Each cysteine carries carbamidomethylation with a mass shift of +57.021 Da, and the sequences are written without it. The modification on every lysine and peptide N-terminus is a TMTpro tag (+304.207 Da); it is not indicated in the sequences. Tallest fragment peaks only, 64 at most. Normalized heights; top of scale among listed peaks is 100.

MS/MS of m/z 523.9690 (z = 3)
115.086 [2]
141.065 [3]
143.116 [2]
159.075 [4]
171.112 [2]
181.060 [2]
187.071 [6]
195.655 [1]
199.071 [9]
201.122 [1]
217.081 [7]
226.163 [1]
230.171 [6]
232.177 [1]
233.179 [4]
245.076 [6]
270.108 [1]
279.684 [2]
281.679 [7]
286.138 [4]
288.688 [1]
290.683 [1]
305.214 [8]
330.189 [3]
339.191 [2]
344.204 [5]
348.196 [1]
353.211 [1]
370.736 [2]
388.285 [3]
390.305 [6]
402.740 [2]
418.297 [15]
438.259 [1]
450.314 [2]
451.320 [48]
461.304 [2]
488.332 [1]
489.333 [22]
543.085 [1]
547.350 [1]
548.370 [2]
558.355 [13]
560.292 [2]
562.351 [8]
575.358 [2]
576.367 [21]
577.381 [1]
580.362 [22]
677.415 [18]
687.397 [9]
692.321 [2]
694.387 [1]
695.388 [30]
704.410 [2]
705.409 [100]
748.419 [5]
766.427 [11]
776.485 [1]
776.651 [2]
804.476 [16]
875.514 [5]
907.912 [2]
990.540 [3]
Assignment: IASEVADEK 99%
Error: -3.5 ppm
Share of listed intensity explained: 87%
Backbone bonds with an ion: 8 of 8
Protein match: Glycerol-3-phosphate dehydrogenase [NAD(+)], cytoplasmic (GPD1, P21695)
Protein's organism: Homo sapiens
Precursor neutral mass: 1568.885 Da
Specificity: one end was not made by the enzyme
Order not fixed by the main ion series: none
Explained peaks:
internal AS-H2O: 141.065
internal VA-CO: 143.116
internal AS: 159.075
internal VA: 171.112
internal AD: 187.071
internal SE-H2O: 199.071
internal SE: 217.081
y1^2+: 226.163
internal DE: 245.076
y2-H2O^2+: 281.679
internal VAD: 286.138
y2^2+: 290.683
tag ion: 305.214
y3-H2O^2+: 339.191
y3^2+: 348.196
a1: 390.305
b1: 418.297
y1: 451.320
b2: 489.333
a3: 548.370
b3-H2O: 558.355
y2-H2O: 562.351
b3: 576.367
y2: 580.362
a4: 677.415
b4-H2O: 687.397
y3: 695.388
b4: 705.409
y4-H2O: 748.419
y4: 766.427
a5: 776.485
b5: 804.476
b6: 875.514
b7: 990.540

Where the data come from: In terms of species, the sample is from Homo sapiens. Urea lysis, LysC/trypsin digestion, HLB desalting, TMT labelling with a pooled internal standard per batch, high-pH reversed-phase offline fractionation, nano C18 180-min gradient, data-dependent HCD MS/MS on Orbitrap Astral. Sample conditions: run type: fraction series; material: spinal cord tissue; extract: high-pH reversed-phase peptide fraction; fraction: 60. Digestion: trypsin. MS/MS on Orbitrap Astral, fragmentation by HCD.